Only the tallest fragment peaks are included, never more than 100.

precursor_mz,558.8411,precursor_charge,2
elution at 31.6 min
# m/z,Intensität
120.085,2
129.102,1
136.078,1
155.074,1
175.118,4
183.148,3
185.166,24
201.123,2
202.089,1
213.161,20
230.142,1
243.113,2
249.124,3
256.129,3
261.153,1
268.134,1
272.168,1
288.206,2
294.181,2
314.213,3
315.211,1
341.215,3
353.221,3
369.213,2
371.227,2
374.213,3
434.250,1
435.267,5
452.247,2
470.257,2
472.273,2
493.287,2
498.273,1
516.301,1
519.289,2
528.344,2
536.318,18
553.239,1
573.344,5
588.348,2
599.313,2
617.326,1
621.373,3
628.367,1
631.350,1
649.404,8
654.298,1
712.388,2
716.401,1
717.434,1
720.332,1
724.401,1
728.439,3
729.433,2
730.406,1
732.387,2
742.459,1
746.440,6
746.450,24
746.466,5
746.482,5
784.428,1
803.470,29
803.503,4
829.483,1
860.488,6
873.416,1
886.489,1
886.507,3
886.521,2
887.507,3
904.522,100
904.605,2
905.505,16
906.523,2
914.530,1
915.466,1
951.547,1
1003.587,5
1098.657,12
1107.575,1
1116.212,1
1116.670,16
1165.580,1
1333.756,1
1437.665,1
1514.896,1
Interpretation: LVTGPLTFIR (99%)
Elemental formula: C53H89N13O13
Intensity explained: 67%
Cleavages seen: 9 of 9
Measured neutral mass: 1115.668 Da
Explained peaks:
175.12: y1
288.21: y2
435.27: y3
536.32: y4
649.40: y5
746.45: y6
803.47: y7
904.52: y8
1003.59: y9
213.16: b2
314.21: b3
371.23: b4
829.48: b8
519.29: y4-17
728.44: y6-18
729.43: y6-17
886.52: y8-18
887.51: y8-17
493.29: y9-18(2+)
353.22: b4-18
185.17: a2
1116.67: prec
201.12: internal VT
249.12: internal TF
256.13: internal TGP
369.21: internal TGPL

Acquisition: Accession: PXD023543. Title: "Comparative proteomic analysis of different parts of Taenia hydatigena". Material from Taenia hydatigena was analysed. Proteins were cut into peptides with trypsin. The instrument in this experiment was TripleTOF 5600.